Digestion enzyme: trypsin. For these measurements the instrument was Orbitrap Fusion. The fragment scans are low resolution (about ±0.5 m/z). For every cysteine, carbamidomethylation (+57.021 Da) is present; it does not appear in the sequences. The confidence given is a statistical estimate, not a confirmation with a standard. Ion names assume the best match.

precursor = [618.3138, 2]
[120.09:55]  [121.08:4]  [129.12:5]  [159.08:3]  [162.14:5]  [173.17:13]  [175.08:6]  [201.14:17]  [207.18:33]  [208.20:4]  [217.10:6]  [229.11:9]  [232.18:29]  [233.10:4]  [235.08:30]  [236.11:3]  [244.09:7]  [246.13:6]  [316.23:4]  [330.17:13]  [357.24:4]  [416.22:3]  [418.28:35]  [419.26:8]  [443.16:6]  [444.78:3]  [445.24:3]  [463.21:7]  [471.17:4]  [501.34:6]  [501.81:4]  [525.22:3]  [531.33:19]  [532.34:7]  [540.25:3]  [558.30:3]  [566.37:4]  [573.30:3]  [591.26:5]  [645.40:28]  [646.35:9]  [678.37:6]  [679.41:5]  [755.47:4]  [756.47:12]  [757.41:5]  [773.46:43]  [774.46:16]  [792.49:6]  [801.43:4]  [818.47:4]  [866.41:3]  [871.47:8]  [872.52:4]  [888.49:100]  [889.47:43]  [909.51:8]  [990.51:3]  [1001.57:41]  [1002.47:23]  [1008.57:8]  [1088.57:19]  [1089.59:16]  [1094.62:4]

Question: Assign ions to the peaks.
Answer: [(888.49, "y7"), (773.46, "y6"), (889.47, "y7 isotope"), (1001.57, "y8"), (418.28, "y3"), (207.18, "a2"), (235.08, "b2"), (232.18, "y2"), (645.40, "y5"), (1002.47, "y8 isotope"), (1088.57, "y9"), (531.33, "y4"), (1089.59, "y9 isotope"), (774.46, "y6 isotope"), (330.17, "b3-H2O"), (756.47, "y6-NH3"), (646.35, "y5 isotope"), (419.26, "y3 isotope"), (871.47, "y7-NH3"), (463.21, "b4"), (532.34, "y4 isotope"), (175.08, "y1"), (501.34, "y8++"), (217.10, "b2-H2O"), (591.26, "b5"), (757.41, "y6-NH3 isotope"), (755.47, "y6-H2O"), (872.52, "y7-NH3 isotope"), (801.43, "b7-NH3"), (818.47, "b7"), (159.08, "imm W"), (444.78, "y7++"), (573.30, "b5-H2O"), (445.24, "b4-H2O")]

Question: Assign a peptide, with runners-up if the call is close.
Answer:
* FSIDQNLWGR (prob. 0.99)

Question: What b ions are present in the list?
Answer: b2, b4, b5 and b7.

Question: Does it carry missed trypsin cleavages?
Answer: Count: 0.

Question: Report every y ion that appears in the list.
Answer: y1, y2, y3, y4, y5, y6, y7, y8 and y9.

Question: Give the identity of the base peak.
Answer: The signal at m/z 888.49 corresponds to y7, namely the last 7 residues (DQNLWGR), charge 1+.